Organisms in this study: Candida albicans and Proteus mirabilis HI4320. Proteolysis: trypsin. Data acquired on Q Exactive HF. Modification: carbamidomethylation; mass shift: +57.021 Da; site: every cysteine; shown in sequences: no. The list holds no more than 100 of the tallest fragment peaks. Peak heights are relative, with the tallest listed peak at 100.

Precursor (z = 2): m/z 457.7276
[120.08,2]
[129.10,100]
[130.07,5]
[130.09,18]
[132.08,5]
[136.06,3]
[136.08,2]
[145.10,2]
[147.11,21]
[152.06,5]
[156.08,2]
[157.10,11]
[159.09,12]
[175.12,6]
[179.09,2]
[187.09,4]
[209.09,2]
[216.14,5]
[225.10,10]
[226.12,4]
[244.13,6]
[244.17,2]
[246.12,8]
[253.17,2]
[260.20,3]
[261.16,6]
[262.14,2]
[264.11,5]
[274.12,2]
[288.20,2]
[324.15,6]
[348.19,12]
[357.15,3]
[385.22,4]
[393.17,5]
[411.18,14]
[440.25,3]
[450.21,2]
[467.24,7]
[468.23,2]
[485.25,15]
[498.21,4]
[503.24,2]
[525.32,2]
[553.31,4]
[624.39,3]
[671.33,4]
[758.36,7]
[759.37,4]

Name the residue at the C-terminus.
K, that is, lysine.

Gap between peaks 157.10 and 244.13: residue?
Taking the difference yields 87.03, in agreement with serine (S), residue mass 87.03.

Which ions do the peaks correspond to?
a2 = 129.10, y1-NH3 = 130.09, y1 = 147.11, b2 = 157.10, Imm-W = 159.09, a3 = 216.14, internal HS = 225.10, b3-H2O = 226.12, b3 = 244.13, y2 = 261.16, internal WH = 324.15, y3 = 348.19, internal SWH-H2O = 393.17, internal SWH = 411.18, y4-H2O = 467.24, y4 = 485.25, internal SWHS = 498.21, y5 = 671.33, y6 = 758.36

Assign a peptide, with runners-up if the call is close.
GVSWHSNK [very strong, 99%]